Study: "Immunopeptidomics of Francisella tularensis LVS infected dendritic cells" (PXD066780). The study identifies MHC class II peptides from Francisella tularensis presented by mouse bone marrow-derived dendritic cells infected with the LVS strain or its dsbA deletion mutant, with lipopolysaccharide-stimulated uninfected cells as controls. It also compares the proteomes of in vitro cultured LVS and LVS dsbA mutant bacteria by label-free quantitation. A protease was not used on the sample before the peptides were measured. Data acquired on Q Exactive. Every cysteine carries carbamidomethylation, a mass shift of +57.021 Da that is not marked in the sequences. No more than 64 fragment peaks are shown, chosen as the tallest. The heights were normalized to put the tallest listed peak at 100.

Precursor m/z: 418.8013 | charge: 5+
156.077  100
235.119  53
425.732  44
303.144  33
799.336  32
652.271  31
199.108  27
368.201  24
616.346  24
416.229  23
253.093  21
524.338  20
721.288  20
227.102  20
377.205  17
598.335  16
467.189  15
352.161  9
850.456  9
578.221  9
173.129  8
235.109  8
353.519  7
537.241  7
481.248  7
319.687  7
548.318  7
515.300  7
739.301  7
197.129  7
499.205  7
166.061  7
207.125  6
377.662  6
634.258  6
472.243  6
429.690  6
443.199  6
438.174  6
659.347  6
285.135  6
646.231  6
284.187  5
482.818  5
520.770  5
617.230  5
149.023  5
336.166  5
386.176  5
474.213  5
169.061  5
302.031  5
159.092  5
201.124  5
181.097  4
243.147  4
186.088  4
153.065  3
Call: GQDHVDFSQPEPHTVLFH
ID confidence: secure
Other contenders: nothing close
Elemental formula: C94H132N26O29
Bonds covered: 12 of 17
Protein match: Semaphorin-7A (Sema7a, Q9QUR8)
Position in protein: 60-77
Measured neutral mass: 2088.970 Da
Order not fixed by the main ion series: G1-Q2, D3-H4, S8-E11
Peaks accounted for:
y1 156.077
b2-NH3 169.061
int TV-CO 173.129
b2 186.088
int PE-CO 199.108
int TV 201.124
int PH-CO 207.125
int PE 227.102
int FS 235.109
int PH 235.119
int DH 253.093
y2-H2O 285.135
y2 303.144
int PHT 336.166
int DHV 352.161
y6-H2O(2+) 368.201
y6(2+) 377.205
y3 416.229
y7(2+) 425.732
b4 438.174
int DHVD 467.189
y8-H2O(2+) 481.248
b9-NH3(2+) 499.205
y4 515.300
b5 537.241
int PHTVL 548.318
y5-H2O 598.335
y5 616.346
b6-H2O 634.258
b6 652.271
b7 799.336
y7 850.456